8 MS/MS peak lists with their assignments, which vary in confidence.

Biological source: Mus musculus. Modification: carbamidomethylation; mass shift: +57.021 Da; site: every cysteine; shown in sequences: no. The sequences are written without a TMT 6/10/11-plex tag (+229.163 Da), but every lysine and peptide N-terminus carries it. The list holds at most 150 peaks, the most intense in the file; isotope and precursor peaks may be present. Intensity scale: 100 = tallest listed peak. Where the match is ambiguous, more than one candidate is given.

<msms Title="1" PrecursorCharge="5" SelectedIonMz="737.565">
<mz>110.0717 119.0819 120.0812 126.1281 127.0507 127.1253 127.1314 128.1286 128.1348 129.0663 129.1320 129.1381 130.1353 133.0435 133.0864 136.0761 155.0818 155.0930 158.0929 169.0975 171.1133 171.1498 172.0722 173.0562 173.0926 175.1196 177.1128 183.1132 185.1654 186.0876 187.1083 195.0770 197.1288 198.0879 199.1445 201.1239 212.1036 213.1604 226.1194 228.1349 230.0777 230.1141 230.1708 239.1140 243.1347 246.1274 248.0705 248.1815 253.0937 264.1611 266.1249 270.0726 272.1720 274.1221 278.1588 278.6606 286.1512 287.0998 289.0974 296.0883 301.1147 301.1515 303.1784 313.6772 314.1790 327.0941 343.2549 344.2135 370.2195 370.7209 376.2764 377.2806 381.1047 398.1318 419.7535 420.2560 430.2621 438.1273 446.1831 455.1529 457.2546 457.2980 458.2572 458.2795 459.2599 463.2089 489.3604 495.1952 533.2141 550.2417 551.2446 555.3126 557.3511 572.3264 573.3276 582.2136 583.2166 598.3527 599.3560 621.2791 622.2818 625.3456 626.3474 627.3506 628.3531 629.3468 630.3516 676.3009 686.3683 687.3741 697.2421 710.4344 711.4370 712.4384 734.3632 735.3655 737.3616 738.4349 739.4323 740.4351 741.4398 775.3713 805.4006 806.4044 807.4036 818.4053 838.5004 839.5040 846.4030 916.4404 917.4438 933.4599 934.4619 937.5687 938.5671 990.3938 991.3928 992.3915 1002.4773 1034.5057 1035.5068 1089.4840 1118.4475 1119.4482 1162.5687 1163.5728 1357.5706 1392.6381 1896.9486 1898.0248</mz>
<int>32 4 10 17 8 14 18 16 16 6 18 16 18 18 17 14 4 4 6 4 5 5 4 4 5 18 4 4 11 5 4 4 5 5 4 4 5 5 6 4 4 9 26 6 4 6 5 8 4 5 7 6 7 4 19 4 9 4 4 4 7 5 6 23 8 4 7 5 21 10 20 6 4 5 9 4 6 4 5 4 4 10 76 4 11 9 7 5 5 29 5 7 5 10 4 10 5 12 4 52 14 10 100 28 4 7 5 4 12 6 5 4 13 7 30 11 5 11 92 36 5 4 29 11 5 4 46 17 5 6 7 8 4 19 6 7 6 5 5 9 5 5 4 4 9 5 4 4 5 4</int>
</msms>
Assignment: not identified

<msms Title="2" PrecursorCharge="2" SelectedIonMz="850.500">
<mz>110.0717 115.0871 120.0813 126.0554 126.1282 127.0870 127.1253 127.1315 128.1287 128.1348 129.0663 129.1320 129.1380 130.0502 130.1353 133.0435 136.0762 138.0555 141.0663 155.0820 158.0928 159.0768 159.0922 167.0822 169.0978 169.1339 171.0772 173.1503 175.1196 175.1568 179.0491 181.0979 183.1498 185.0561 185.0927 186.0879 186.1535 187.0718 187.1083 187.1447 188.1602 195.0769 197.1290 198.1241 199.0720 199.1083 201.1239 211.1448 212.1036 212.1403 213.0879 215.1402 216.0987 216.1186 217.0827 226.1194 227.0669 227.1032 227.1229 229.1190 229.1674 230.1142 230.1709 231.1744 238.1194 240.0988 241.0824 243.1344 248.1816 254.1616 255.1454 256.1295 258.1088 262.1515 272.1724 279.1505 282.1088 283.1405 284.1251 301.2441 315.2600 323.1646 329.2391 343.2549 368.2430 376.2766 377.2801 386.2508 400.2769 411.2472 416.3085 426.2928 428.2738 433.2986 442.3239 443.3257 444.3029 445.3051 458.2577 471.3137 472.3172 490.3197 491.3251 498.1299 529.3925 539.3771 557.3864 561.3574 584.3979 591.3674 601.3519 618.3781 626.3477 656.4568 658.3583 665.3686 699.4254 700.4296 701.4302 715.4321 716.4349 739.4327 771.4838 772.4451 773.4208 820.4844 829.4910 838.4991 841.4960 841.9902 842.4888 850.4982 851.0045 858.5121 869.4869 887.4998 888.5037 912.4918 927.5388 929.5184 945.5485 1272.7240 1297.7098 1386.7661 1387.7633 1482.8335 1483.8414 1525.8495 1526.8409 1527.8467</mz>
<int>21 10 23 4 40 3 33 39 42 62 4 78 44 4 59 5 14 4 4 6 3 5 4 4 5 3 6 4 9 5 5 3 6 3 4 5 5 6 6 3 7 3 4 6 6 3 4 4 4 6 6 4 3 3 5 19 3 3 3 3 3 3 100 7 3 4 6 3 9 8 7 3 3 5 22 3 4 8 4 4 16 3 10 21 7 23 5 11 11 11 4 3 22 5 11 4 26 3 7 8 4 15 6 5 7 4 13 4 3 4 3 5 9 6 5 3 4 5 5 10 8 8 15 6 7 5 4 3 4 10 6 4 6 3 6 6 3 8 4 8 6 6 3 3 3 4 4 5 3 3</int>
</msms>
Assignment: LTIVN[+0.9840]SSVLDRPR (prob. 0.99)
Formula: C71[13C]4H131N20[15N]O23
Organism: Mus musculus
Marked peaks: 175.1196 = y1 +R; 272.1724 = y2 +P; 428.2738 = y3 +R; 929.5184 = y8; 343.2549 = b1 +L; 444.3029 = b2 +T; 557.3864 = b3 +I; 656.4568 = b4 +V; 771.4838 = b5 +N[+0.9840]; 858.5121 = b6 +S; 945.5485 = b7 +S; 1272.7240 = b10 +VLD; 158.0928 = y1-NH3; 254.1616 = y2-H2O; 255.1454 = y2-NH3; 411.2472 = y3-NH3; 912.4918 = y8-NH3; 426.2928 = b2-H2O; 539.3771 = b3-H2O; 927.5388 = b7-H2O; 315.2600 = a1; 416.3085 = a2; 529.3925 = a3; 841.4960 = parent-H2O(2+); 841.9902 = parent-NH3(2+); 850.4982 = parent(2+); 230.1709 = intact tag; 126.1282 = reporter; 127.1253 = reporter; 127.1315 = reporter; 128.1287 = reporter; 128.1348 = reporter; 129.1320 = reporter; 129.1380 = reporter; 130.1353 = reporter; 231.1744 = intact tag iso1; 445.3051 = b2 iso1; 842.4888 = parent-NH3(2+) iso1; 851.0045 = parent(2+) iso1

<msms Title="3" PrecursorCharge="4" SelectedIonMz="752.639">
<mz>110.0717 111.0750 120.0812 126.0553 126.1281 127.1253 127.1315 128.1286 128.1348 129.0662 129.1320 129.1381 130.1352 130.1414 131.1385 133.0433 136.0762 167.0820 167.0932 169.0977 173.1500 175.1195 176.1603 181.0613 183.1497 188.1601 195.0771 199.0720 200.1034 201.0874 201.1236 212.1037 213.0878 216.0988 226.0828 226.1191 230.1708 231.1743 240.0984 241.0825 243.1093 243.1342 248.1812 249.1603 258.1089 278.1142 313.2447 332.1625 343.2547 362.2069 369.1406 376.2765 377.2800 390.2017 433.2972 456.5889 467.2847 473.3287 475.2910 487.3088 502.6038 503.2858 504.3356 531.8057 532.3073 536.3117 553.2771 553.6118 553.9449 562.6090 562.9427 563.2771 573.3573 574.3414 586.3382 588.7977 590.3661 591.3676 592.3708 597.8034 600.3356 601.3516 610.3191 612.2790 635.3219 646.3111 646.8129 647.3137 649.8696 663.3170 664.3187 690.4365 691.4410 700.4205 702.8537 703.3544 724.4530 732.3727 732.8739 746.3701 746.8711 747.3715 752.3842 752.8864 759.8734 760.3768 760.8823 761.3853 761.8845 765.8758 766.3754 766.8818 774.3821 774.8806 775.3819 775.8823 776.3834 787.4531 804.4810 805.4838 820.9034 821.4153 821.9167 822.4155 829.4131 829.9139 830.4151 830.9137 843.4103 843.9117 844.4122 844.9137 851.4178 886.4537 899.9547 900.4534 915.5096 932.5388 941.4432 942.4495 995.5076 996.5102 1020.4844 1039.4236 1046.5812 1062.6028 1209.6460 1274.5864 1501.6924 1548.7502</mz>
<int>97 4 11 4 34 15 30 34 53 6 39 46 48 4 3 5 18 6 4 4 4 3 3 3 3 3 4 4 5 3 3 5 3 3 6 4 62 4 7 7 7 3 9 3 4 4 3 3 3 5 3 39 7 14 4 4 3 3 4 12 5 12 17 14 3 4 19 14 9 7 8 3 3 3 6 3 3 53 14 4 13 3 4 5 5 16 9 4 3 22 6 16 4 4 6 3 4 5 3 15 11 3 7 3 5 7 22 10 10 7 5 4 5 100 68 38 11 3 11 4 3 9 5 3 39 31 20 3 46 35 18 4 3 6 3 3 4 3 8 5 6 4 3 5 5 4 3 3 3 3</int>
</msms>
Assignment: CICPPYRN[+0.9840]ISGHIYNQNVSQK (prob. 0.90)
Formula: C125[13C]8H209N35[15N]2O38S2
Organism: Mus musculus
Marked peaks: 376.2765 = y1 +K; 504.3356 = y2 +Q; 591.3676 = y3 +S; 690.4365 = y4 +V; 804.4810 = y5 +N; 932.5388 = y6 +Q; 1046.5812 = y7 +N; 1209.6460 = y8 +Y; 390.2017 = b1 +C; 503.2858 = b2 +I; 663.3170 = b3 +C; 760.3768 = b4 +P; 1020.4844 = b6 +PY; 588.7977 = b7(2+) +R; 646.3111 = b8(2+) +N[+0.9840]; 702.8537 = b9(2+) +I; 746.3701 = b10(2+) +S; 1548.7502 = b11 +G; 774.8806 = b11(2+); 843.4103 = b12(2+) +H; 562.6090 = b12(3+); 899.9547 = b13(2+) +I; 487.3088 = y2-NH3; 573.3573 = y3-H2O; 574.3414 = y3-NH3; 787.4531 = y5-NH3; 915.5096 = y6-NH3; 1274.5864 = b8-NH3; 765.8758 = b11-H2O(2+); 362.2069 = a1; 475.2910 = a2; 635.3219 = a3; 732.3727 = a4; 201.1236 = int(IS); 216.0988 = int(SQ); 243.1093 = int(NQ); 278.1142 = int(YN); 110.0717 = imm. H; 133.0433 = imm. C(cam); 136.0762 = imm. Y; 230.1708 = intact tag; 126.1281 = reporter; 127.1253 = reporter; 127.1315 = reporter; 128.1286 = reporter; 128.1348 = reporter; 129.1320 = reporter; 129.1381 = reporter; 130.1352 = reporter; 130.1414 = reporter; 131.1385 = reporter; 111.0750 = imm. H iso1; 231.1743 = intact tag iso1; 377.2800 = y1 iso1; 562.9427 = b12(3+) iso1; 563.2771 = b12(3+) iso2; 592.3708 = y3 iso1; 646.8129 = b8(2+) iso1; 647.3137 = b8(2+) iso2; 664.3187 = b3 iso1; 691.4410 = y4 iso1; 703.3544 = b9(2+) iso1; 746.8711 = b10(2+) iso1; 747.3715 = b10(2+) iso2; 766.3754 = b11-H2O(2+) iso1; 766.8818 = b11-H2O(2+) iso2; 775.3819 = b11(2+) iso1; 775.8823 = b11(2+) iso2; 776.3834 = b11(2+) iso3; 805.4838 = y5 iso1; 843.9117 = b12(2+) iso1; 844.4122 = b12(2+) iso2; 844.9137 = b12(2+) iso3; 900.4534 = b13(2+) iso1

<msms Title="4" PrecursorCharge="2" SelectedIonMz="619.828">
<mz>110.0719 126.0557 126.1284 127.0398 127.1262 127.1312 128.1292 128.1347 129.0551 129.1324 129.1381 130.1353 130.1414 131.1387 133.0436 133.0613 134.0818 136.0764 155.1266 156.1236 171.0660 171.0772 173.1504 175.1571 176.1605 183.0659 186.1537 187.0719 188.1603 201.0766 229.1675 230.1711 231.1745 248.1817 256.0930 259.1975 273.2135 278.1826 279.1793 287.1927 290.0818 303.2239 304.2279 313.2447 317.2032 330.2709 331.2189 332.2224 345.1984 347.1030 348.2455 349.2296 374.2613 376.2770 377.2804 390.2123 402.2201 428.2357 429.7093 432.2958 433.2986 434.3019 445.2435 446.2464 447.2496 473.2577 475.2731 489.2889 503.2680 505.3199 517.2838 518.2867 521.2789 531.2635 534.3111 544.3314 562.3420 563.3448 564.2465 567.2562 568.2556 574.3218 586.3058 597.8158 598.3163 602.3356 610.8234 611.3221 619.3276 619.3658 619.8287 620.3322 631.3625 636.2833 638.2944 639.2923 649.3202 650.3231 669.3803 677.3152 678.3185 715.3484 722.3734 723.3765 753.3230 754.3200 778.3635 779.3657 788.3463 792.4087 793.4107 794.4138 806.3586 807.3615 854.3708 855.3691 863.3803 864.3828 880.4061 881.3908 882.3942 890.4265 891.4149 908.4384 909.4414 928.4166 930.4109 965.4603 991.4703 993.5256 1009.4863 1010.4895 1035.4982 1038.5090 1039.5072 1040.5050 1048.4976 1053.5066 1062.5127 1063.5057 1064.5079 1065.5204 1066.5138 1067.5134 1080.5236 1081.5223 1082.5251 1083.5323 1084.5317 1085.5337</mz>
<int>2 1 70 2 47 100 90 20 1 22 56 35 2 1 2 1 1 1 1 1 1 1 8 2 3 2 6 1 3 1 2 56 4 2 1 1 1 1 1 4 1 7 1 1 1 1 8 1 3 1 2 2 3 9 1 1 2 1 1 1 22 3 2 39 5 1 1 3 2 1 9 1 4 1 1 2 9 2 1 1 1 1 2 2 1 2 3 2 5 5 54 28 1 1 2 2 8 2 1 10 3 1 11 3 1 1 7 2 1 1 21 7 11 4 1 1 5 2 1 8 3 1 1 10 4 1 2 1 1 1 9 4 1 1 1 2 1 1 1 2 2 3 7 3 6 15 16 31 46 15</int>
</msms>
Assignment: TN[+0.9840]ACEGK (prob. 0.99)
Formula: C45[13C]8H89N11[15N]2O18S
Organism: Mus musculus
Marked peaks: 376.2770 = y1 +K; 433.2986 = y2 +G; 562.3420 = y3 +E; 722.3734 = y4 +C; 793.4107 = y5 +A; 908.4384 = y6 +N[+0.9840]; 331.2189 = b1 +T; 446.2464 = b2 +N[+0.9840]; 517.2838 = b3 +A; 677.3152 = b4 +C; 806.3586 = b5 +E; 863.3803 = b6 +G; 544.3314 = y3-H2O; 890.4265 = y6-H2O; 891.4149 = y6-NH3; 428.2357 = b2-H2O; 788.3463 = b5-H2O; 303.2239 = a1; 489.2889 = a3; 649.3202 = a4; 778.3635 = a5; 610.8234 = parent-H2O(2+); 619.8287 = parent(2+); 347.1030 = int(N[+0.9840]AC); 133.0436 = imm. C(cam); 230.1711 = intact tag; 126.1284 = reporter; 127.1262 = reporter; 127.1312 = reporter; 128.1292 = reporter; 128.1347 = reporter; 129.1324 = reporter; 129.1381 = reporter; 130.1353 = reporter; 130.1414 = reporter; 131.1387 = reporter; 231.1745 = intact tag iso1; 304.2279 = a1 iso1; 332.2224 = b1 iso1; 377.2804 = y1 iso1; 434.3019 = y2 iso1; 447.2496 = b2 iso1; 518.2867 = b3 iso1; 563.3448 = y3 iso1; 611.3221 = parent-H2O(2+) iso1; 620.3322 = parent(2+) iso1; 650.3231 = a4 iso1; 678.3185 = b4 iso1; 723.3765 = y4 iso1; 779.3657 = a5 iso1; 794.4138 = y5 iso1; 807.3615 = b5 iso1; 864.3828 = b6 iso1; 909.4414 = y6 iso1

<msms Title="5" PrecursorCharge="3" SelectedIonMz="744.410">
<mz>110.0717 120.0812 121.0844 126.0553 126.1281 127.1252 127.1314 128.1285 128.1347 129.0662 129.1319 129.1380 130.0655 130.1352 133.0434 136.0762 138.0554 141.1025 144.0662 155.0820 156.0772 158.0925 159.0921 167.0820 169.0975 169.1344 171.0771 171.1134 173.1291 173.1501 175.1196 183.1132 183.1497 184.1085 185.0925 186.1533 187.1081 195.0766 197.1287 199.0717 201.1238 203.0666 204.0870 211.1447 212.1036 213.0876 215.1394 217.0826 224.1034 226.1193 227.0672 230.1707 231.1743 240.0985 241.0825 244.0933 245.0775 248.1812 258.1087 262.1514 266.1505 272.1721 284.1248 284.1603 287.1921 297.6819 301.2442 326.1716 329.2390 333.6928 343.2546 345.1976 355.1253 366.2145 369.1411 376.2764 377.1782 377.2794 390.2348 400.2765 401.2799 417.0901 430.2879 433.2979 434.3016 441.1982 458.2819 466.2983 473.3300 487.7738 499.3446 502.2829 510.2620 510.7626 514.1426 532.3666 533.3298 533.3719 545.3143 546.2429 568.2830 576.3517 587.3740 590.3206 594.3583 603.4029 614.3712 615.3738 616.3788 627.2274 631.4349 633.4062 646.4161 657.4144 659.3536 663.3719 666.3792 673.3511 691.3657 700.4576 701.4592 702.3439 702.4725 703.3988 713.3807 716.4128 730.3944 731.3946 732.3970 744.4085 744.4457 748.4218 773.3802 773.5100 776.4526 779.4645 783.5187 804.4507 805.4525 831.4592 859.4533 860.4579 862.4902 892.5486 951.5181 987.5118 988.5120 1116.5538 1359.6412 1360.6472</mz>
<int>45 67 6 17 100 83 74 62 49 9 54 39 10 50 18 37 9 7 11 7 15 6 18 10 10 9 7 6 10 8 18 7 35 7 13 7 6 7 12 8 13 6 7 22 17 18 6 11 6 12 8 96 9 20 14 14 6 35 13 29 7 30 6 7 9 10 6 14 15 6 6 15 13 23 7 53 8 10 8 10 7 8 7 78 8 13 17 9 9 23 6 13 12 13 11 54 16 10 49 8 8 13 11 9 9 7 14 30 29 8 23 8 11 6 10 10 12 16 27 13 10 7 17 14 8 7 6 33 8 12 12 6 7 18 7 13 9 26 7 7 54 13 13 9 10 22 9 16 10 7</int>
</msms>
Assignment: N[+0.9840]LSWQQEQDVAAVVGK (prob. 0.99)
Formula: C93[13C]8H161N23[15N]2O31
Organism: Mus musculus
Marked peaks: 376.2764 = y1 +K; 433.2979 = y2 +G; 532.3666 = y3 +V; 631.4349 = y4 +V; 702.4725 = y5 +A; 773.5100 = y6 +A; 345.1976 = b1 +N[+0.9840]; 458.2819 = b2 +L; 545.3143 = b3 +S; 731.3946 = b4 +W; 859.4533 = b5 +Q; 987.5118 = b6 +Q; 1116.5538 = b7 +E; 1359.6412 = b9 +QD; 713.3807 = b4-H2O; 430.2879 = a2; 703.3988 = a4; 831.4592 = a5; 744.4085 = parent(3+); 159.0921 = imm. W; 230.1707 = intact tag; 126.1281 = reporter; 127.1252 = reporter; 127.1314 = reporter; 128.1285 = reporter; 128.1347 = reporter; 129.1319 = reporter; 129.1380 = reporter; 130.1352 = reporter; 231.1743 = intact tag iso1; 377.2794 = y1 iso1; 434.3016 = y2 iso1; 533.3719 = y3 iso1; 732.3970 = b4 iso1; 860.4579 = b5 iso1; 988.5120 = b6 iso1; 1360.6472 = b9 iso1

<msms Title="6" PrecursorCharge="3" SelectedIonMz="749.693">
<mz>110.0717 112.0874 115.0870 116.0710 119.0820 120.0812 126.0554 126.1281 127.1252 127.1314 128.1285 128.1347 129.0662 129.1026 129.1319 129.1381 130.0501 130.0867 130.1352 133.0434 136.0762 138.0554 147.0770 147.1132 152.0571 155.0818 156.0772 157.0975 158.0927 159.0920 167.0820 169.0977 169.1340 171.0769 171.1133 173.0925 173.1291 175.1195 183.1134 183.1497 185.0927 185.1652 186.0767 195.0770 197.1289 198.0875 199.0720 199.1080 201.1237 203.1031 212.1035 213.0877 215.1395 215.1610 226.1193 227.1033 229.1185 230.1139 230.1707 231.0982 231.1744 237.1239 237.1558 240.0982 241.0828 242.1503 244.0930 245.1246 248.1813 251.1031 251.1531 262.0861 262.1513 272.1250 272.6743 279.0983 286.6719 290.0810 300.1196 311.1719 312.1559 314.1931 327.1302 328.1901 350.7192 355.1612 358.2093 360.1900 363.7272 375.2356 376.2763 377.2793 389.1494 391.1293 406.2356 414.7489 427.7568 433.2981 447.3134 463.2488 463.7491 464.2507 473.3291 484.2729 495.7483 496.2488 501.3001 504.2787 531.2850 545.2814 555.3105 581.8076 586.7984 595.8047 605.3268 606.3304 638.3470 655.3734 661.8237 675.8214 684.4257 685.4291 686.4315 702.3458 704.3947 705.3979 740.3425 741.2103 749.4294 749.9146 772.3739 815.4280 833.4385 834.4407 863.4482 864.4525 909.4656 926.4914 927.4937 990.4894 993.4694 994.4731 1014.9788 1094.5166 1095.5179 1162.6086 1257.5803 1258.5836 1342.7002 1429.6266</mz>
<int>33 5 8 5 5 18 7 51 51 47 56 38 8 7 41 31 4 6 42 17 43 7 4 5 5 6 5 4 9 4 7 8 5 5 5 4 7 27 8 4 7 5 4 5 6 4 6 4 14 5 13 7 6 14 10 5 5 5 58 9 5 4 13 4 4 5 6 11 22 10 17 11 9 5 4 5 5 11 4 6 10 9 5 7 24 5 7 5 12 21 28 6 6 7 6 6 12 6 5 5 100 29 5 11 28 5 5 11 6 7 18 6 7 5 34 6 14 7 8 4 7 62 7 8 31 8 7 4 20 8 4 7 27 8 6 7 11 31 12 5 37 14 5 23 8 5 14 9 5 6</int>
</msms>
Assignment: RDAM[+15.9949]VGN[+0.9840]YTCEVTELSR (prob. 0.99)
Formula: C89[13C]4H152N25[15N]O34S2
Organism: Mus musculus
Marked peaks: 175.1195 = y1 +R; 262.1513 = y2 +S; 375.2356 = y3 +L; 504.2787 = y4 +E; 605.3268 = y5 +T; 704.3947 = y6 +V; 833.4385 = y7 +E; 993.4694 = y8 +C; 1094.5166 = y9 +T; 1257.5803 = y10 +Y; 1429.6266 = y12 +GN[+0.9840]; 501.3001 = b2 +RD; 251.1531 = b2(2+); 286.6719 = b3(2+) +A; 360.1900 = b4(2+) +M[+15.9949]; 990.4894 = b7 +VGN[+0.9840]; 495.7483 = b7(2+); 158.0927 = y1-NH3; 245.1246 = y2-NH3; 358.2093 = y3-NH3; 815.4280 = y7-H2O; 484.2729 = b2-NH3; 242.1503 = b2-H2O(2+); 555.3105 = b3-NH3; 655.3734 = b4-CH4SO; 702.3458 = b4-NH3; 926.4914 = b7-CH4SO; 272.1250 = int(VGN[+0.9840]); 389.1494 = int(CEV); 391.1293 = int(TCE); 112.0874 = imm. R-NH3; 133.0434 = imm. C(cam); 136.0762 = imm. Y; 230.1707 = intact tag; 126.1281 = reporter; 127.1252 = reporter; 127.1314 = reporter; 128.1285 = reporter; 128.1347 = reporter; 129.1319 = reporter; 129.1381 = reporter; 130.1352 = reporter; 231.1744 = intact tag iso1; 496.2488 = b7(2+) iso1; 606.3304 = y5 iso1; 705.3979 = y6 iso1; 834.4407 = y7 iso1; 927.4937 = b7-CH4SO iso1; 994.4731 = y8 iso1; 1095.5179 = y9 iso1; 1258.5836 = y10 iso1

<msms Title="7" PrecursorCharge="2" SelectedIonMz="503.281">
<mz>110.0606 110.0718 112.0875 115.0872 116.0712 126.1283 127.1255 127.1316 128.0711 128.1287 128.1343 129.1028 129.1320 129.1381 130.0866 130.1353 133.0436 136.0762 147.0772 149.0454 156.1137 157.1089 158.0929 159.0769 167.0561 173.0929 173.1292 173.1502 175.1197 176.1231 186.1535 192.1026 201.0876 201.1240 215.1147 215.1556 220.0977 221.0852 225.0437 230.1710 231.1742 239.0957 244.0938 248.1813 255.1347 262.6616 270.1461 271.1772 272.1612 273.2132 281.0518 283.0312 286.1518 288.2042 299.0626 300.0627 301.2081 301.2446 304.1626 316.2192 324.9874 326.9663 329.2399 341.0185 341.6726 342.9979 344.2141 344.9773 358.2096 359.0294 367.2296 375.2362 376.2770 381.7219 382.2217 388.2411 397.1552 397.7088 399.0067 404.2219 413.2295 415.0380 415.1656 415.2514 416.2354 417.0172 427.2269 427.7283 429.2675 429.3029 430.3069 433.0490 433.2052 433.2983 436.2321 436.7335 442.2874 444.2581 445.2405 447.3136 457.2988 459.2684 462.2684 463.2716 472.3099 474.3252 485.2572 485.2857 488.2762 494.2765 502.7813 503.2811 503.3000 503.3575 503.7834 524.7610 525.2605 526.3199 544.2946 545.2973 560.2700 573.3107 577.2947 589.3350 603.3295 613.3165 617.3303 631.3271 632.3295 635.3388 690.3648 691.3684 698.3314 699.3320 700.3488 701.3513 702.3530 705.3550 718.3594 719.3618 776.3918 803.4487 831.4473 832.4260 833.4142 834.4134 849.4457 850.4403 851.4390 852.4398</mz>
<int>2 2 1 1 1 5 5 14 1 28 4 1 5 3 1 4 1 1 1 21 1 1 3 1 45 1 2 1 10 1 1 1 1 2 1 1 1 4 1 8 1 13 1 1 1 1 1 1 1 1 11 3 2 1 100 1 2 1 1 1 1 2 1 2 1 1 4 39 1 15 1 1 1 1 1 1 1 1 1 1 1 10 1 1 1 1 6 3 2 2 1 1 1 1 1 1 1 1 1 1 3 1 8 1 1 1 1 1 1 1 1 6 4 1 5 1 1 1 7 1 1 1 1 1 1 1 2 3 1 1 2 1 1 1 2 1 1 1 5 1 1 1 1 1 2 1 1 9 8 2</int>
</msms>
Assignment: unidentified

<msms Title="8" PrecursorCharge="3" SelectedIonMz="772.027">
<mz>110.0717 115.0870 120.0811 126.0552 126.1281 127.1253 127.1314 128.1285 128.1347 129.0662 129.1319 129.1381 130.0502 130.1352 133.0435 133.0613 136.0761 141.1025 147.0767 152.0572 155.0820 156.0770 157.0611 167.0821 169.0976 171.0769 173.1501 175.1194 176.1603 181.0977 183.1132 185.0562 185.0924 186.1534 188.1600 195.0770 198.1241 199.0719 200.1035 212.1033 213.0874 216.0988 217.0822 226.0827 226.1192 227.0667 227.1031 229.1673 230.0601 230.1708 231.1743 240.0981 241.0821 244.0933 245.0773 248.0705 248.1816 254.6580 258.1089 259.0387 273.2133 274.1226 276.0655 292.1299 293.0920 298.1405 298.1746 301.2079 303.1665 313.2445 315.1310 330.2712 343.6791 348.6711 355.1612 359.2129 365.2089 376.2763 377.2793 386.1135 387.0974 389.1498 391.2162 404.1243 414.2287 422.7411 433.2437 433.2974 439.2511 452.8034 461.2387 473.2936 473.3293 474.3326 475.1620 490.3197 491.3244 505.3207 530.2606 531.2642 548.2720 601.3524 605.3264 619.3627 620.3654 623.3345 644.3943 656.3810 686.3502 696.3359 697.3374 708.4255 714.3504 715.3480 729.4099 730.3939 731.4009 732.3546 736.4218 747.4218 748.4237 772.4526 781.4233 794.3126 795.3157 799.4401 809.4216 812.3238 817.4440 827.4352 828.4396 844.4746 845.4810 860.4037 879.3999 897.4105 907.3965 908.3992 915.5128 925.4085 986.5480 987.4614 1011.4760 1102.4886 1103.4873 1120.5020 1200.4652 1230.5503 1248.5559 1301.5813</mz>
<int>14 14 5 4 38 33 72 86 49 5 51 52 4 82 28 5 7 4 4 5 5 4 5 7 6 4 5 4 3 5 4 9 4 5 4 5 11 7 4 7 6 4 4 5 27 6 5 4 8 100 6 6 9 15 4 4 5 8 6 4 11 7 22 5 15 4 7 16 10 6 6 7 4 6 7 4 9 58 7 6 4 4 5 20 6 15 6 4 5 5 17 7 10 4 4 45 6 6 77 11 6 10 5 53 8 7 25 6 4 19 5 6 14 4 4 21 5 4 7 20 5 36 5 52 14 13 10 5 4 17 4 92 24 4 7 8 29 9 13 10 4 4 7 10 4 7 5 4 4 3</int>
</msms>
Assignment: ACS[+79.9663]PSLCDQAAPQENK (prob. 0.98)
Formula: C86[13C]8H155N24[15N]2O35PS2
Marked peaks: 376.2763 = y1 +K; 490.3197 = y2 +N; 619.3627 = y3 +E; 747.4218 = y4 +Q; 844.4746 = y5 +P; 422.7411 = y5(2+); 915.5128 = y6 +A; 986.5480 = y7 +A; 301.2079 = b1 +A; 461.2387 = b2 +C; 812.3238 = b5 +S[+79.9663]PS; 925.4085 = b6 +L; 1200.4652 = b8 +CD; 473.2936 = y2-NH3; 601.3524 = y3-H2O; 729.4099 = y4-H2O; 730.3939 = y4-NH3; 365.2089 = y4-H2O(2+); 414.2287 = y5-NH3(2+); 530.2606 = b3-H3PO4; 714.3504 = b5-H3PO4; 794.3126 = b5-H2O; 827.4352 = b6-H3PO4; 907.3965 = b6-H2O; 987.4614 = b7-H3PO4; 1102.4886 = b8-H3PO4; 1230.5503 = b9-H3PO4; 1301.5813 = b10-H3PO4; 273.2133 = a1; 433.2437 = a2; 897.4105 = a6; 141.1025 = int(AP-CO); 167.0821 = int(PS-H2O); 169.0976 = int(AP); 185.0924 = int(PS); 198.1241 = int(PQ-CO); 200.1035 = int(QA); 216.0988 = int(DQ-CO); 226.1192 = int(PQ); 240.0981 = int(QE-H2O); 244.0933 = int(DQ); 248.0705 = int(CD-CO); 258.1089 = int(QE); 274.1226 = int(LC); 276.0655 = int(CD); 298.1746 = int(PSL); 315.1310 = int(DQA); 355.1612 = int(PQE); 389.1498 = int(LCD); 404.1243 = int(CDQ); 475.1620 = int(CDQA); 133.0435 = imm. C(cam); 230.1708 = intact tag; 126.1281 = reporter; 127.1253 = reporter; 127.1314 = reporter; 128.1285 = reporter; 128.1347 = reporter; 129.1319 = reporter; 129.1381 = reporter; 130.1352 = reporter; 231.1743 = intact tag iso1; 377.2793 = y1 iso1; 491.3244 = y2 iso1; 531.2642 = b3-H3PO4 iso1; 620.3654 = y3 iso1; 715.3480 = b5-H3PO4 iso1; 731.4009 = y4-NH3 iso1; 748.4237 = y4 iso1; 795.3157 = b5-H2O iso1; 828.4396 = b6-H3PO4 iso1; 845.4810 = y5 iso1; 908.3992 = b6-H2O iso1; 1103.4873 = b8-H3PO4 iso1